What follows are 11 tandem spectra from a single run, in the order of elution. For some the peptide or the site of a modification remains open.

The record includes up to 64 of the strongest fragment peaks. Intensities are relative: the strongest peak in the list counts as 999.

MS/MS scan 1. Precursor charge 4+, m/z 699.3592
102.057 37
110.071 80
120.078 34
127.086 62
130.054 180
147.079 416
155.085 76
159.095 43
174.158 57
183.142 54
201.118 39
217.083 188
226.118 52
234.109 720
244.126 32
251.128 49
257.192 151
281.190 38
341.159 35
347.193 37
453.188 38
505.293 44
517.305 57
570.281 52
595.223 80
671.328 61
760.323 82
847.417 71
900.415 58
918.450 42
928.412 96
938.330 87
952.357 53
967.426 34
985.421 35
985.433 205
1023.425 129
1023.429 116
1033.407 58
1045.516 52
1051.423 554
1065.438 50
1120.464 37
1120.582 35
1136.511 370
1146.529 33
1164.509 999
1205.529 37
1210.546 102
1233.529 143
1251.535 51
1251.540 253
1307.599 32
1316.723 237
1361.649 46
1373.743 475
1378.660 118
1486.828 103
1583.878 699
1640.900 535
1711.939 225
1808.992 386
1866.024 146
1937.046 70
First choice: SGDRGETGPAGPAGPIGPVGARGPAGPQGPR picked at isotope +1
Certainty: 90%
Could also be: none close
Peak annotations: 102.057 -> imm. E | 226.118 -> internal PQ | 760.323 -> b(8) | 900.415 -> a(10) | 928.412 -> b(10) | 967.426 -> b(11)-H2O | 985.433 -> b(11) | 1210.546 -> b(14) | 1307.599 -> b(15) | 1316.723 -> y(14) | 1373.743 -> y(15) | 1486.828 -> y(16) | 1583.878 -> y(17) | 1640.900 -> y(18) | 1711.939 -> y(19) | 1808.992 -> y(20) | 1866.024 -> y(21) | 1937.046 -> y(22)

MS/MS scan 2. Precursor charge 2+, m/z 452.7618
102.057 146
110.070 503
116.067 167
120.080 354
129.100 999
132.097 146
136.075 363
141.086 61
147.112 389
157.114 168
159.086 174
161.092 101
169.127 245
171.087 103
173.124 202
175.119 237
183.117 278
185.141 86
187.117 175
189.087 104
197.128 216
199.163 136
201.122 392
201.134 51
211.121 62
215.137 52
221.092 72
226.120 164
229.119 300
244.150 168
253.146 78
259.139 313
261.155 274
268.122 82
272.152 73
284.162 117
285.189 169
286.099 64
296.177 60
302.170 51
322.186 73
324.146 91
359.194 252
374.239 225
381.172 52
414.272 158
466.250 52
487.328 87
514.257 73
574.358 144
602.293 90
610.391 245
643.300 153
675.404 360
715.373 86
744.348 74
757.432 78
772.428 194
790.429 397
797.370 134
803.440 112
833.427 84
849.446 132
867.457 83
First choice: LDTSILNK picked at isotope +1
Certainty: 99%
Could also be: none close
Peak annotations: 147.112 -> y(1) | 201.122 -> a(2) | 229.119 -> b(2) | 261.155 -> y(2) | 302.170 -> a(3) | 374.239 -> y(3) | 487.328 -> y(4) | 574.358 -> y(5) | 675.404 -> y(6) | 772.428 -> y(7)-H2O | 790.429 -> y(7)

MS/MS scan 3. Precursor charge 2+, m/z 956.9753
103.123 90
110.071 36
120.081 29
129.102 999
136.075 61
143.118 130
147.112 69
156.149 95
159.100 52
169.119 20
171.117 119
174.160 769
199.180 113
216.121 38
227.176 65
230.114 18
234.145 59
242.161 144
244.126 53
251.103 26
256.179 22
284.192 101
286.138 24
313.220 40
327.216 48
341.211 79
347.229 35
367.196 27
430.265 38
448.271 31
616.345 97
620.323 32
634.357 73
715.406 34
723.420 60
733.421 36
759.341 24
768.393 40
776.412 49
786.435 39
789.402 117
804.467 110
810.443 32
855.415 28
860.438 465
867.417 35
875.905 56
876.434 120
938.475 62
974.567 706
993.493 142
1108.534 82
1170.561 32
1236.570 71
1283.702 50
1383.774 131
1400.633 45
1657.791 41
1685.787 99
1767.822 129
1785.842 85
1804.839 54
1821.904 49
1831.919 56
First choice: IIGLDYENPEFKEESK picked at isotope +2
Certainty: 80%
Could also be: none close
Peak annotations: 120.081 -> imm. F | 129.102 -> y(1)-H2O | 136.075 -> imm. Y | 147.112 -> y(1) | 199.180 -> a(2) | 227.176 -> b(2) | 234.145 -> y(2) | 284.192 -> b(3) | 620.323 -> y(5) | 993.493 -> y(8) | 1236.570 -> y(10)

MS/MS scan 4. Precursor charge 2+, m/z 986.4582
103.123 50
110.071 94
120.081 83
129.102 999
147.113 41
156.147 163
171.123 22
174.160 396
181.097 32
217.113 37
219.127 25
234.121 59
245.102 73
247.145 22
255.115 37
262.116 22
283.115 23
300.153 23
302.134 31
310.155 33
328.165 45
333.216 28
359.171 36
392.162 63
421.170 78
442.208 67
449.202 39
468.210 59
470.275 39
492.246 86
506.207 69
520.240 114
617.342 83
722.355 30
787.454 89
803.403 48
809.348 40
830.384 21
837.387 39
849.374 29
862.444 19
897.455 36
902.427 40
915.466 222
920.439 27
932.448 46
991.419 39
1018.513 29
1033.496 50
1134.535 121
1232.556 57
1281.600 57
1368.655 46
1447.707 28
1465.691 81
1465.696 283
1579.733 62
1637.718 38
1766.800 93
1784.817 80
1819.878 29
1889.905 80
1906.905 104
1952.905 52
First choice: M[Oxidation]PFNPSFTTEADFHVSK picked at isotope +1
Certainty: 65%
Could also be: MP[Oxidation]FNPSFTTEADFHVSK picked at isotope +1 (35%)
Positional isomers that this scan does not fully resolve.
Peak annotations under the best match: 110.071 -> imm. H | 120.081 -> imm. F | 129.102 -> y(1)-H2O | 147.113 -> y(1) | 181.097 -> b(2)-CH4SO | 302.134 -> internal TEA | 328.165 -> b(3)-CH4SO | 333.216 -> y(3) | 359.171 -> internal PFN | 392.162 -> b(3) | 442.208 -> b(4)-CH4SO | 470.275 -> y(4) | 506.207 -> b(4) | 617.342 -> y(5) | 803.403 -> y(7) | 932.448 -> y(8) | 1033.496 -> y(9) | 1134.535 -> y(10) | 1281.600 -> y(11) | 1368.655 -> y(12) | 1447.707 -> y(13)-H2O | 1465.696 -> y(13) | 1579.733 -> y(14)

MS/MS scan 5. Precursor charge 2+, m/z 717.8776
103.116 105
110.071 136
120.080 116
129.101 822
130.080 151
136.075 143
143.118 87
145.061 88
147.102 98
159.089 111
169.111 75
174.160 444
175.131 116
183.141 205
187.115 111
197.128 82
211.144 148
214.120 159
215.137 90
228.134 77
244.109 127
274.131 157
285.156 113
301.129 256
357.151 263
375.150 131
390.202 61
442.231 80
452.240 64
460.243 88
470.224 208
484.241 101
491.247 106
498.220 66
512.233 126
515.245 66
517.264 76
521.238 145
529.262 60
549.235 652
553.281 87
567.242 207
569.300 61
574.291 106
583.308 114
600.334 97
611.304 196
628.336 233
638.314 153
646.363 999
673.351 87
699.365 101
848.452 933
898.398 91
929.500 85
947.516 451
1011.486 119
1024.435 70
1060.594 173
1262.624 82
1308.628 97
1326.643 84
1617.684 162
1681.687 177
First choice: SGETIVPIFTDQK
Certainty: 99%
Could also be: none close
Peak annotations: 120.080 -> imm. F | 129.101 -> y(1)-H2O | 145.061 -> b(2) | 375.150 -> b(4) | 390.202 -> y(3) | 470.224 -> b(5)-H2O | 491.247 -> y(4) | 569.300 -> b(6)-H2O | 574.291 -> internal PIFTD | 638.314 -> y(5) | 848.452 -> y(7) | 929.500 -> y(8)-H2O | 947.516 -> y(8) | 1060.594 -> y(9)

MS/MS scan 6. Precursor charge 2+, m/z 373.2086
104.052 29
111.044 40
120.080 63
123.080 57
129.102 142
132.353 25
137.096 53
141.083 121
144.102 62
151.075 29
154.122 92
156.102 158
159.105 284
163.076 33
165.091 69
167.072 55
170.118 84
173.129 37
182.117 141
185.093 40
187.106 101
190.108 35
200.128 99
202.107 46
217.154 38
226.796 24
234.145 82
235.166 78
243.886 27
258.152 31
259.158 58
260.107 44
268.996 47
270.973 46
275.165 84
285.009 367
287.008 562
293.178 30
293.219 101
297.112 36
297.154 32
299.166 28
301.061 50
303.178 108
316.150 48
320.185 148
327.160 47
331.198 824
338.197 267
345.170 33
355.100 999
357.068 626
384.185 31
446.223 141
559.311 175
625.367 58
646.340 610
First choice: VSLDPSK
Certainty: 99%
Could also be: none close
Peak annotations: 129.102 -> y(1)-H2O | 187.106 -> b(2) | 234.145 -> y(2) | 316.150 -> internal SLD | 331.198 -> y(3) | 446.223 -> y(4) | 559.311 -> y(5) | 646.340 -> y(6)

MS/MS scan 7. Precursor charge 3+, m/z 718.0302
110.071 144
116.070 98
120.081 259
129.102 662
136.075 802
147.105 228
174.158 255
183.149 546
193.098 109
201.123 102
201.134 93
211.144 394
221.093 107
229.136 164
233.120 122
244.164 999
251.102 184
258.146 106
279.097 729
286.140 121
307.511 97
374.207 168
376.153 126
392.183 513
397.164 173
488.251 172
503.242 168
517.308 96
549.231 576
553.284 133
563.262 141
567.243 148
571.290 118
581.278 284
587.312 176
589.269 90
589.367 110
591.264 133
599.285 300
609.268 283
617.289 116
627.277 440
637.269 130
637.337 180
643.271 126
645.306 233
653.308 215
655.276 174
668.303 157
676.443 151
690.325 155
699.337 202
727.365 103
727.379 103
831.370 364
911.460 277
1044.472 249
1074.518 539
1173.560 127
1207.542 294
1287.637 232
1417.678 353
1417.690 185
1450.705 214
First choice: YDIVPIYNVYGTLHGSDPK picked at isotope +1
Certainty: 90%
Could also be: none close
Peak annotations: 110.071 -> imm. H | 129.102 -> y(1)-H2O | 136.075 -> imm. Y | 244.164 -> y(2) | 251.102 -> a(2) | 279.097 -> b(2) | 374.207 -> internal PIY | 392.183 -> b(3) | 488.251 -> internal PIYN | 503.242 -> y(5) | 911.460 -> y(9) | 1074.518 -> y(10) | 1287.637 -> y(12) | 1450.705 -> y(13)

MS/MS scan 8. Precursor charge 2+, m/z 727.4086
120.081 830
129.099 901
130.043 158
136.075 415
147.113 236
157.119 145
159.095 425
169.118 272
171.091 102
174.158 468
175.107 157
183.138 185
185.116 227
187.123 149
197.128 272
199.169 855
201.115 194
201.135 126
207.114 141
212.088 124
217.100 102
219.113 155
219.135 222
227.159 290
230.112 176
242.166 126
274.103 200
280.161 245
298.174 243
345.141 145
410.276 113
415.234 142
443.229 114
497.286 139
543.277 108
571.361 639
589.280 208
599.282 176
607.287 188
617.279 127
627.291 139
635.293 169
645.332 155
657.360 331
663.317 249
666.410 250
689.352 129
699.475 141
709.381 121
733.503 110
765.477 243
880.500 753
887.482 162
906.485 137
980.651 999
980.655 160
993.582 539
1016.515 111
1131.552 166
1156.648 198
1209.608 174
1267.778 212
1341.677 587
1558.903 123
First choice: [Delta:H(2)C(2)]-LGTYIDVLQIHR
Certainty: 75%
Could also be: none close
Peak annotations: 136.075 -> imm. Y | 197.128 -> b(2) | 280.161 -> b(3)-H2O | 298.174 -> b(3) | 443.229 -> b(4)-H2O | 666.410 -> y(5) | 689.352 -> b(6) | 765.477 -> y(6) | 880.500 -> y(7) | 993.582 -> y(8) | 1156.648 -> y(9)

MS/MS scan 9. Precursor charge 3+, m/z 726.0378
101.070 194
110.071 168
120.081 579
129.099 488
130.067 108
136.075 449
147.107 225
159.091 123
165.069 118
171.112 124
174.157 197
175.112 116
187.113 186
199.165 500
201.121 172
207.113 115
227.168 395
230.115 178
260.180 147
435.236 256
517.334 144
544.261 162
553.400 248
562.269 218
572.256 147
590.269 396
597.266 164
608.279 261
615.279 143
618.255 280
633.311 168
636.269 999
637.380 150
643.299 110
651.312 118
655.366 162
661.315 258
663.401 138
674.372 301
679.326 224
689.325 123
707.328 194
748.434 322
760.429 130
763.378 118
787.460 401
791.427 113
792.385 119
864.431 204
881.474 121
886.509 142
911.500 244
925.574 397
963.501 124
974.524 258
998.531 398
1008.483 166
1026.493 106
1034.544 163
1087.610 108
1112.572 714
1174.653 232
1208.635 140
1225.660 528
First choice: NLHPMAQFSIAVTALESESK picked at isotope +3
Certainty: 80%
Could also be: none close
Peak annotations: 101.070 -> imm. Q | 110.071 -> imm. H | 120.081 -> imm. F | 763.378 -> y(7) | 792.385 -> b(7) | 864.431 -> y(8) | 963.501 -> y(9) | 1008.483 -> b(9)-H2O | 1026.493 -> b(9) | 1034.544 -> y(10)

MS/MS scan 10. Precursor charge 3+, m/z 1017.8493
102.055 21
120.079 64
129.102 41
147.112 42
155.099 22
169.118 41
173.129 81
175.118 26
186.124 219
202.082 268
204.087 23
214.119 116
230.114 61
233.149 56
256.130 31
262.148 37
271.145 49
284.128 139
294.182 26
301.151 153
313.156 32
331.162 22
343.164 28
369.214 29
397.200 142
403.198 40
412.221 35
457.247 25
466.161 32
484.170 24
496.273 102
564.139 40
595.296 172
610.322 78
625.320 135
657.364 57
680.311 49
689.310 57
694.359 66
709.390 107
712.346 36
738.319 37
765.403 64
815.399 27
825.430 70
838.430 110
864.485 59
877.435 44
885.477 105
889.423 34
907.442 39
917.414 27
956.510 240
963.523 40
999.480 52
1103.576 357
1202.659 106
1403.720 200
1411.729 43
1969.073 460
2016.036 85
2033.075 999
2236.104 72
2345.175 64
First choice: TQTVLYPDALGFMTTGDYLVVAVPHGER picked at isotope +1
Certainty: 90%
Could also be: none close
Peak annotations: 102.055 -> imm. E | 120.079 -> imm. F | 175.118 -> y(1) | 230.114 -> b(2) | 313.156 -> b(3)-H2O | 331.162 -> b(3) | 412.221 -> b(4)-H2O | 595.296 -> y(5) | 694.359 -> y(6) | 765.403 -> y(7) | 864.485 -> y(8) | 963.523 -> y(9) | 1411.729 -> y(13) | 2345.175 -> y(22)

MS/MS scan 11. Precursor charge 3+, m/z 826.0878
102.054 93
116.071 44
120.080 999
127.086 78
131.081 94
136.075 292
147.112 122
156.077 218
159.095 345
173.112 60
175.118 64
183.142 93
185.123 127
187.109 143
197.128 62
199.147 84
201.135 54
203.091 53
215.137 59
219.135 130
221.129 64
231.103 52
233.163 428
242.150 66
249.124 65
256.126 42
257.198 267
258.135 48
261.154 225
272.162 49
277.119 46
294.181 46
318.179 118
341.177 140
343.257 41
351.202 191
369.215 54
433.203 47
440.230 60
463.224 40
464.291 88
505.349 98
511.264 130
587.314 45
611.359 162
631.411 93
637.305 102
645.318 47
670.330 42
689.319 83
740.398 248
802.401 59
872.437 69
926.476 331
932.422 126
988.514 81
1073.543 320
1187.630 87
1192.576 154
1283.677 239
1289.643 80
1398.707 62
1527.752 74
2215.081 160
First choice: LFTEESLKEDPLFWEFIGFK picked at isotope +1
Certainty: 99%
Could also be: none close
Peak annotations: 102.054 -> imm. E | 120.080 -> imm. F | 147.112 -> y(1) | 221.129 -> internal FT-CO | 233.163 -> a(2) | 249.124 -> internal FT | 277.119 -> internal EF | 294.181 -> y(2) | 318.179 -> internal FIG | 351.202 -> y(3) | 464.291 -> y(4) | 611.359 -> y(5) | 645.318 -> b(11)++ | 689.319 -> b(6)-H2O | 740.398 -> y(6) | 802.401 -> b(7)-H2O | 926.476 -> y(7) | 1073.543 -> y(8) | 1192.576 -> b(10) | 1283.677 -> y(10) | 1398.707 -> y(11) | 1527.752 -> y(12) | 2215.081 -> y(18)

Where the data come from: Proteins were proteolysed with trypsin.